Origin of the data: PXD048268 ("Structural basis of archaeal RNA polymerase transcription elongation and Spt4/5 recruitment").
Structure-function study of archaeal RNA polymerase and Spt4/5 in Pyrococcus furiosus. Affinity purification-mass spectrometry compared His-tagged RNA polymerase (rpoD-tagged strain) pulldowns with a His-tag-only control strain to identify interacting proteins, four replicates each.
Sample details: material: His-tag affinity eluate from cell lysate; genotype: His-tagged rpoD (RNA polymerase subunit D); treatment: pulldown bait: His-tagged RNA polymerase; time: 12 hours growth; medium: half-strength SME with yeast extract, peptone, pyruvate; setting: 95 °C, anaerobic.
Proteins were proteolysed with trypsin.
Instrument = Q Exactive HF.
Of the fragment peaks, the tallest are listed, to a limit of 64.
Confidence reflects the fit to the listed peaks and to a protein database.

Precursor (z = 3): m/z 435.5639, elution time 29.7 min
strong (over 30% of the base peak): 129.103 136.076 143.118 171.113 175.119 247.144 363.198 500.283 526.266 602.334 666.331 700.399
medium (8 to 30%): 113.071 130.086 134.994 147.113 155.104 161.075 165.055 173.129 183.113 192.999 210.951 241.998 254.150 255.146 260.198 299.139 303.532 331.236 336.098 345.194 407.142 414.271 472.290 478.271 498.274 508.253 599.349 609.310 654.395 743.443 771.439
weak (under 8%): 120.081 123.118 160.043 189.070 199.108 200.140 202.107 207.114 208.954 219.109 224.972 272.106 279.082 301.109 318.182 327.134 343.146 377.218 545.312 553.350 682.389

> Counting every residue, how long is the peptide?
Length: 11 residues.

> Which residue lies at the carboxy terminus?
K, that is, lysine.

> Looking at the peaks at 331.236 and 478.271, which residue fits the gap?
The spacing comes out at 147.035. That corresponds to methionine (M) with oxidation, residue mass 147.035.

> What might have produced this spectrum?
KAYYLGMM[+15.9949]ALK
Reliability: strong, 95%
Other possibilities: nothing close

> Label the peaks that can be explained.
129.103 is y1-H2O, 130.086 is y1-NH3, 136.076 is immonium Y, 147.113 is y1, 183.113 is b2-NH3, 200.140 is b2, 260.198 is y2, 331.236 is y3, 345.194 is b3-H2O, 407.142 is internal GMM[+15.9949]A, 414.271 is y4-CH4SO, 478.271 is y4, 498.274 is a4, 508.253 is b4-H2O, 526.266 is b4, 545.312 is y5-CH4SO, 602.334 is y6-CH4SO, 609.310 is y5, 666.331 is y6

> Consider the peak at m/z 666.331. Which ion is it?
The peak at m/z 666.331 is assigned to y6, which represents the last 6 residues (GMMALK), charge 1+.